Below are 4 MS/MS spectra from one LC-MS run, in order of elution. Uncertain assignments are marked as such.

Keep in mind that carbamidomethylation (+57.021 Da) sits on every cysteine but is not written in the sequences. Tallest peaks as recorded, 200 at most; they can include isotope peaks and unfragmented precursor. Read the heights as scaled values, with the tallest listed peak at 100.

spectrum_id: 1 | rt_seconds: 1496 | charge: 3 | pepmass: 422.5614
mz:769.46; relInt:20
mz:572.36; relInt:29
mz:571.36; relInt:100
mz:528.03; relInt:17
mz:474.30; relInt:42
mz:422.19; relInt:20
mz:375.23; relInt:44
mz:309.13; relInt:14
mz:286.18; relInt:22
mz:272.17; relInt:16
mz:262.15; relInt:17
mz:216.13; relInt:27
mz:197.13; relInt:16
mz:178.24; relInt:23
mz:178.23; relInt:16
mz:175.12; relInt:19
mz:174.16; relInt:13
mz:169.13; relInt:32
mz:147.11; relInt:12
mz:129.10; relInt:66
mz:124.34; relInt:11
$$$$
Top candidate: LSKS[+79.9663]PTPVLSR selected as M+1
Posterior probability: 70%
Not ruled out: LS[+79.9663]KSPTPVLSR selected as M+1 (prob. 25%)
Peak assignments, taking the likeliest candidate: y5 = 571.36, y3 = 375.23, y4 = 474.30, internal PV-CO = 169.13, y5 isotope = 572.36, internal SK = 216.13, y5^2 = 286.18, y7 = 769.46, y1 = 175.12, y2 = 262.15, internal PV = 197.13

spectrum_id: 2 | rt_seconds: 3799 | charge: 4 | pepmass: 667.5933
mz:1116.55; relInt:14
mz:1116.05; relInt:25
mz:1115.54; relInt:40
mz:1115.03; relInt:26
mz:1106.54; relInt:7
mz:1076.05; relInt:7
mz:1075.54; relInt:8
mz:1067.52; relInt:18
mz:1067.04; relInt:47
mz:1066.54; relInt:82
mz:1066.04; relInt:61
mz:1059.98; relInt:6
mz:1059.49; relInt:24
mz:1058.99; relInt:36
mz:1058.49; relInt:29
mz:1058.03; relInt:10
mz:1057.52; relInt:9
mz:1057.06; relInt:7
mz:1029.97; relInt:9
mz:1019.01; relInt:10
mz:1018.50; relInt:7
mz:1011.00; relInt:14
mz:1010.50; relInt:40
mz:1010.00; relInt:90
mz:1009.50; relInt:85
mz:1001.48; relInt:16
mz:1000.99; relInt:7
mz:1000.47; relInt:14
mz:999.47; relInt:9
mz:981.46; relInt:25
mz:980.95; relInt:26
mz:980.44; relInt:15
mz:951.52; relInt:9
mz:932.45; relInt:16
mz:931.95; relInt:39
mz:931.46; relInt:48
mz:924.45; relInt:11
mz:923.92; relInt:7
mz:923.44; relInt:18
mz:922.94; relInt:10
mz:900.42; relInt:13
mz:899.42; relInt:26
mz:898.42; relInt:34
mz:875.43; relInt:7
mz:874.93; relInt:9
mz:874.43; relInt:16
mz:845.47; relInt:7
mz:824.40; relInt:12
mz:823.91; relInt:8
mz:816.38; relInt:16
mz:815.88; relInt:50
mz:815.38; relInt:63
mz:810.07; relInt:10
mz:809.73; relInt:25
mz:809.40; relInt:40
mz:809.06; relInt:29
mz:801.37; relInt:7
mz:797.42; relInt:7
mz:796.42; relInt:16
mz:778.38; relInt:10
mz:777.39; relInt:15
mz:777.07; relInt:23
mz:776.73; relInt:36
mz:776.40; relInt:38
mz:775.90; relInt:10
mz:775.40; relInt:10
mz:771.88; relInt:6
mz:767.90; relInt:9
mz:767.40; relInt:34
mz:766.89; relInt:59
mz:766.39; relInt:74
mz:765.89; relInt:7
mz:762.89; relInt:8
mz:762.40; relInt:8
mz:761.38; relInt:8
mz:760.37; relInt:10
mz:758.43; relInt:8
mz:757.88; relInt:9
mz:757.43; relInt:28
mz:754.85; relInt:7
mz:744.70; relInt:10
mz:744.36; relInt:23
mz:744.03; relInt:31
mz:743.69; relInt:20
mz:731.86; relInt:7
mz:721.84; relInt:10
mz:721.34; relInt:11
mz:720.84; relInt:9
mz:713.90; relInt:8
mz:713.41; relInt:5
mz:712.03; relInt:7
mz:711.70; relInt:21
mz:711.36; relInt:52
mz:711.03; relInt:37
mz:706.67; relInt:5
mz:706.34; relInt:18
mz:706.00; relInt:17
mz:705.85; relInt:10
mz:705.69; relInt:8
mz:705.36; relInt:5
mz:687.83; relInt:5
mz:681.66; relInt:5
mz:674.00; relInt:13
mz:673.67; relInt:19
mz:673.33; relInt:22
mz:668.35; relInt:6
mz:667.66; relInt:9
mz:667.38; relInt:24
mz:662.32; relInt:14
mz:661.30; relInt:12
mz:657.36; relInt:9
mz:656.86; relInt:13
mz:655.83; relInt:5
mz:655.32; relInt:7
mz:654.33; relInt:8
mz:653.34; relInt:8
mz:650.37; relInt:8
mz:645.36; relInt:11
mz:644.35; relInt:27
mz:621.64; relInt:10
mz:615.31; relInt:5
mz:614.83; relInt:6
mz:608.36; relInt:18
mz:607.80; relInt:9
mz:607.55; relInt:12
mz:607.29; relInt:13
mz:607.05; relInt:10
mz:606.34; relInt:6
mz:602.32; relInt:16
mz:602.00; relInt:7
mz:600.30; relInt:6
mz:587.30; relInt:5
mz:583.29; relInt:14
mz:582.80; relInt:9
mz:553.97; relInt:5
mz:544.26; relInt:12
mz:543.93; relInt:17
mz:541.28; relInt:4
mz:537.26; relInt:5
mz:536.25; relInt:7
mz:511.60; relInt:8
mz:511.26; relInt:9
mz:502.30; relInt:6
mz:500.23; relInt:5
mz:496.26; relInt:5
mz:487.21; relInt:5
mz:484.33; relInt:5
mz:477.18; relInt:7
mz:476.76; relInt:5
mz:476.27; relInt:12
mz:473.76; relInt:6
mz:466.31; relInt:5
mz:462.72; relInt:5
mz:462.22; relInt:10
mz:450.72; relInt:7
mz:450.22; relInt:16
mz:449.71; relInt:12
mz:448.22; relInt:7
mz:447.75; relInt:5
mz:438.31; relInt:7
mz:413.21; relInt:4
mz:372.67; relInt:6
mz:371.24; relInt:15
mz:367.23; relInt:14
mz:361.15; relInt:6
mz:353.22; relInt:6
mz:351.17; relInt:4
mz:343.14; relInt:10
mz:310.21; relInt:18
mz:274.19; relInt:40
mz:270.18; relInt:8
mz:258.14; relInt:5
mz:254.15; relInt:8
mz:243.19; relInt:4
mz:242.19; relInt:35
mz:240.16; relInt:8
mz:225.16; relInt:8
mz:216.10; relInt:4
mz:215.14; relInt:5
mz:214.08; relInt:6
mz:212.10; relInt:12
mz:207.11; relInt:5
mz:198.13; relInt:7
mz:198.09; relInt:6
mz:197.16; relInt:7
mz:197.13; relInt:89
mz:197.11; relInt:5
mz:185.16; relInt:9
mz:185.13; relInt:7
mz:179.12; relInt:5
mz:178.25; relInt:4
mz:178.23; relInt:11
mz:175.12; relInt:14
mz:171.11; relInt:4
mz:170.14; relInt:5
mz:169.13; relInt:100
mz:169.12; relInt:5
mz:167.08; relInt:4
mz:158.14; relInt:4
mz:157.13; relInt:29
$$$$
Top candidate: LKPVIGVNTDPERS[+79.9663]EGHLCLPVR selected as M+1
Posterior probability: 99%
Elemental formula: C112H189N34O37PS
Calculated monoisotopic mass: 2665.3411 Da
Peak assignments: y18-H3PO4^2 isotope = 1010.00, y18-H3PO4^2 = 1009.50, y19-H3PO4^2 isotope = 1066.54, y13-H3PO4^2 = 766.39, y13^2 = 815.38, y19-H3PO4^2 = 1066.04, y13-H3PO4^2 isotope = 766.89, y13^2 isotope = 815.88, y16-H3PO4^2 = 931.46, y19-H3PO4^2 2nd isotope = 1067.04, y21^3 isotope = 809.40, y2 = 274.19, y18-H3PO4^2 2nd isotope = 1010.50, y16-H3PO4^2 isotope = 931.95, y18^2 isotope = 1058.99, b2 = 242.19, y13-H3PO4^2 2nd isotope = 767.40, y19^3 isotope = 744.03, y21^3 = 809.06, y18^2 = 1058.49, y6 = 757.43, y5 = 644.35, y19^2 = 1115.03, y16^2 isotope = 980.95, y21^3 2nd isotope = 809.73, y18^2 2nd isotope = 1059.49, y19^3 2nd isotope = 744.36, y19^3 = 743.69, internal PVI = 310.21, y18^3 isotope = 706.34, y13^3 = 543.93, y18^3 = 706.00, y16-H3PO4^2 2nd isotope = 932.45, y13^2 2nd isotope = 816.38, y15-H3PO4^2 = 874.43, y16^2 = 980.44, y3 = 371.24, internal PVIG = 367.23, y18-H3PO4^2 3rd isotope = 1011.00, y1 = 175.12, y8^2 = 476.27, y13^3 isotope = 544.26, y5 isotope = 645.36, y19^3 3rd isotope = 744.70, y21^3 3rd isotope = 810.07, y21^4 = 607.05, y17^2 = 1029.97, y8 = 951.52, y13-H3PO4^2 3rd isotope = 767.90, y15-H3PO4^2 isotope = 874.93, b2-NH3 = 225.16, y11-H3PO4^2 = 653.34, internal VIG = 270.18, y6 isotope = 758.43, y14-H3PO4^2 = 823.91, b4 = 438.31, y15-H3PO4^2 2nd isotope = 875.43, y4 = 484.33, internal PVIGV = 466.31, y18^3 2nd isotope = 706.67, y7^2 = 447.75, b2 isotope = 243.19

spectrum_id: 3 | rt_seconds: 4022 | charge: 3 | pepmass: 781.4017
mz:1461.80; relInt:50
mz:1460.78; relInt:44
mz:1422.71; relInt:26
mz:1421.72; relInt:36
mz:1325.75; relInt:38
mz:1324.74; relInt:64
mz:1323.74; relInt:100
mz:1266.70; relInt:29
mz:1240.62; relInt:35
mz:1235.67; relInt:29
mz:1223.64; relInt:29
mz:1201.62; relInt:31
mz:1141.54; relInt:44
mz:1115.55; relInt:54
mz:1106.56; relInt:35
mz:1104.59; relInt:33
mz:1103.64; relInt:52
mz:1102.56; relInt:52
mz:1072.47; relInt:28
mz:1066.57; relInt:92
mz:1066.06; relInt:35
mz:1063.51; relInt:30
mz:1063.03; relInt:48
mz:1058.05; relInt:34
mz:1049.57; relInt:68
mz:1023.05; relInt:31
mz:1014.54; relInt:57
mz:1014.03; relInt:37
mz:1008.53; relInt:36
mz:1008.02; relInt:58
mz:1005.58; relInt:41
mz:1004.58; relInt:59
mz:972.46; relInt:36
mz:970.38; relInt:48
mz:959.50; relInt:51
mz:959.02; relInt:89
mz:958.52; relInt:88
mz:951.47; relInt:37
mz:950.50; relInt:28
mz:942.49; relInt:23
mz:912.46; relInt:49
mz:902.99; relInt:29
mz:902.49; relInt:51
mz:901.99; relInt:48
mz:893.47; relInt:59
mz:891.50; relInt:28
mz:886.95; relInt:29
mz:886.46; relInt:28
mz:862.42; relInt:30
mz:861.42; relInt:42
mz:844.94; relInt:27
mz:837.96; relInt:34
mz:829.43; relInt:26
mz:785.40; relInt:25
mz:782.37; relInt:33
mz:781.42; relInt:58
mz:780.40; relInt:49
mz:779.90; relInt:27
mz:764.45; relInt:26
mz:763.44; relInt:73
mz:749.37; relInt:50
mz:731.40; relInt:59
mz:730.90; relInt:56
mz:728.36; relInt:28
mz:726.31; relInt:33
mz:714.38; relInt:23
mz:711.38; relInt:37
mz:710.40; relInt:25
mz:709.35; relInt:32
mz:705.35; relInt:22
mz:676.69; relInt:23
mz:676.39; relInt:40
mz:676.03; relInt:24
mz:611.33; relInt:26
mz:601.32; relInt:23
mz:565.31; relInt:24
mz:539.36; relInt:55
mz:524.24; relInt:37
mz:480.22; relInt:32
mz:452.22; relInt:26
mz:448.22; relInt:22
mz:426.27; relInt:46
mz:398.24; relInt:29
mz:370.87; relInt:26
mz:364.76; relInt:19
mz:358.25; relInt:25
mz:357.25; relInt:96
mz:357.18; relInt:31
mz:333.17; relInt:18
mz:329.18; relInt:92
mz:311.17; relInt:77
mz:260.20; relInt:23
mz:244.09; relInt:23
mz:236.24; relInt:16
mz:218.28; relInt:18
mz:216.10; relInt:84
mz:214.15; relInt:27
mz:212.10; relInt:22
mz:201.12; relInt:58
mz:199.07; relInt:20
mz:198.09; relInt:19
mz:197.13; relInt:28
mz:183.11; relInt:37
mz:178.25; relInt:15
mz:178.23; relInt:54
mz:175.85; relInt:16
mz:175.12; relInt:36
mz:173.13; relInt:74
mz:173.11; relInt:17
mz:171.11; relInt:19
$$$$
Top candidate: LSQIENVHGYVLQSHIS[+79.9663]PLK
Posterior probability: 99%
Elemental formula: C102H165N28O33P
Calculated monoisotopic mass: 2341.1831 Da
Peak assignments: y12-H3PO4 = 1323.74, y3 = 357.25, b3 = 329.18, y17-H3PO4^2 isotope = 959.02, y17-H3PO4^2 = 958.52, internal SQ = 216.10, b3-H2O = 311.17, a2 = 173.13, y7-H3PO4 = 763.44, b19-H3PO4^2 = 1049.57, y12-H3PO4 isotope = 1324.74, y9-H3PO4 = 1004.58, y13-H3PO4^2 isotope = 731.40, b2 = 201.12, y13-H3PO4^2 = 730.90, y5-H3PO4 = 539.36, y10-H3PO4 = 1103.64, y9 = 1102.56, y16-H3PO4^2 isotope = 902.49, y18-NH3^2 = 1063.03, y16-H3PO4^2 = 901.99, y4-H3PO4 = 426.27, y13-H3PO4 = 1460.78, b10 = 1141.54, y7 = 861.42, y9-H3PO4 isotope = 1005.58, y12-H3PO4 2nd isotope = 1325.75, b2-H2O = 183.11, y4 = 524.24, y12 = 1421.72, y8-NH3 = 972.46, b11 = 1240.62, y19-H3PO4^2 = 1066.06, y19-NH3^2 = 1106.56, internal ENVH = 480.22, y10 = 1201.62, internal IEN = 357.18, y7 isotope = 862.42, y16-H3PO4^2 2nd isotope = 902.99, y11-H3PO4 = 1266.70, y15^2 = 886.46, y8-H3PO4 = 891.50, b15-NH3^2 = 844.94, y14^2 = 829.43, y12 isotope = 1422.71, y7-H3PO4 isotope = 764.45, y3 isotope = 358.25, internal EN = 244.09, y10^2 = 601.32, y2 = 260.20, internal SQ-H2O = 198.09

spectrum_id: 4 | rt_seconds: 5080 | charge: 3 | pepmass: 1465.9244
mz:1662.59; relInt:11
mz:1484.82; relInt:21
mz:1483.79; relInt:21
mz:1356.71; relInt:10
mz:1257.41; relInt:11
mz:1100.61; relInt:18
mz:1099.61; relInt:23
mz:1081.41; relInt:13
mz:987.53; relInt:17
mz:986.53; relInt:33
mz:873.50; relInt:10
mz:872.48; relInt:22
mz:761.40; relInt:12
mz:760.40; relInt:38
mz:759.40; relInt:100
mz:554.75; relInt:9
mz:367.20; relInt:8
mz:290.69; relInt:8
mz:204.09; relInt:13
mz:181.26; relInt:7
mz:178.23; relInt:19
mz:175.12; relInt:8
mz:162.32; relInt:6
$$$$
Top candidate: GEKDETEYEYS[+79.9663]GSEEEEEENDS[+79.9663]GEPSSILNLPGESTLR selected as M+1
Posterior probability: 10%
Not ruled out: GEKDETEYEYSGS[+79.9663]EEEEEENDS[+79.9663]GEPSSILNLPGESTLR selected as M+1 (prob. 10%); GEKDETEYEYS[+79.9663]GS[+79.9663]EEEEEENDSGEPSSILNLPGESTLR selected as M+1 (prob. 10%); something unlisted (prob. 70%)
Peak assignments, taking the likeliest candidate: y7 = 759.40, y7 isotope = 760.40, y9 = 986.53, y10 = 1099.61, y8 = 872.48, y14 = 1483.79, y10 isotope = 1100.61, y9 isotope = 987.53, b9 = 1081.41, y7 2nd isotope = 761.40, y1 = 175.12

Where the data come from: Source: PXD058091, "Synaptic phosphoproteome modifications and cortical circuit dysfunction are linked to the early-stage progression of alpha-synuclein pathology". The sample originates from Mus musculus. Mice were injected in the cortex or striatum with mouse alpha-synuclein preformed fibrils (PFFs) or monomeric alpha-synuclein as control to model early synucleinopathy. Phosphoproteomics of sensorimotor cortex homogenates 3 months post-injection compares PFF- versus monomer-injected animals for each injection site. Experimental condition: strain: C57; material: sensorimotor cortex homogenate; treatment: alpha-synuclein preformed fibrils; time: 3 months post-injection; extract: phosphopeptide enrichment (PolyMAC). Protein digestion was performed with trypsin. The peptide ions were fragmented by HCD; the mass spectrometer was Orbitrap Fusion Lumos.